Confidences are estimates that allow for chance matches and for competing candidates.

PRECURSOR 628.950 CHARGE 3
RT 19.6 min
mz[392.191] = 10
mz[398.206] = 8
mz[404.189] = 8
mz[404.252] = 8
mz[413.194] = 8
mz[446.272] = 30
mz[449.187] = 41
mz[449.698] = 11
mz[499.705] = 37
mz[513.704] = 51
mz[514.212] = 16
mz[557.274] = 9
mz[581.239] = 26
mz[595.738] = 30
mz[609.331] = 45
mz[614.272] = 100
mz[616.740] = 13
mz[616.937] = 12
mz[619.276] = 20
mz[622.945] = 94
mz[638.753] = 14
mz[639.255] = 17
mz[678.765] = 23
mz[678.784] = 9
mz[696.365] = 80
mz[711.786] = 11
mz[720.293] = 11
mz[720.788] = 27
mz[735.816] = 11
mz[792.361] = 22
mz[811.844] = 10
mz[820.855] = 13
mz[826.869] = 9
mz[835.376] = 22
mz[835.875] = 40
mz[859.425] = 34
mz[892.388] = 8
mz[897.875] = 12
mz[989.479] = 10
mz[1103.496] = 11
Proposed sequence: TNSLISQDEYSYISAR + a calcium ion in place of two protons (+37.947 Da) (site open) 40%
Annotation:
mz,ion
398.206,b4-H2O
446.272,y4
513.704,y8²⁺
609.331,y5
622.945,precursor-H2O³⁺
678.765,y11²⁺
696.365,y6
826.869,y14-NH3²⁺
835.376,y14²⁺
835.875,y14²⁺ iso1
859.425,b8
892.388,y15²⁺

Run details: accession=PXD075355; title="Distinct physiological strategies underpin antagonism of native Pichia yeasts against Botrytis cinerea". The study covers Pichia kudriavzevii and Pichia kluyveri. The sample: material: cells from culture; treatment: mono-culture. The protein sample was treated with trypsin for digestion. Instrument of acquisition: timsTOF Pro.